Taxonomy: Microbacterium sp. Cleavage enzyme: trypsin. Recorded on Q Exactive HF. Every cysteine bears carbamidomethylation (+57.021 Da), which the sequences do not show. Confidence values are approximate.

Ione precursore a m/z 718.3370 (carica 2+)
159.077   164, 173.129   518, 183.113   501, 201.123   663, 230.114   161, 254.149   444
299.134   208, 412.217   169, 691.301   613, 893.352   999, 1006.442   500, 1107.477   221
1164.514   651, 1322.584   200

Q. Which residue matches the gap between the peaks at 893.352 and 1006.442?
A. Observed difference: 113.090. Matching residue: leucine or isoleucine (L/I). Residue mass: 113.084.

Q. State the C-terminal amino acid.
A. Aspartate, symbol D.

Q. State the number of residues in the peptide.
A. Residues: 14.

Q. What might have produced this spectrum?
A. ISAGTISDERGTND
Certainty: secure, 99%

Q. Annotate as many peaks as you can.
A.
- y8, 893.352
- b2, 201.123
- y11, 1164.514
- y6, 691.301
- a2, 173.129
- b2-H2O, 183.113
- y9, 1006.442
- b3-H2O, 254.149
- y10, 1107.477
- y13, 1322.584
- b5-H2O, 412.217
- internal SA, 159.077
- internal AGT, 230.114

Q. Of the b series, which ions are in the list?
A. b2.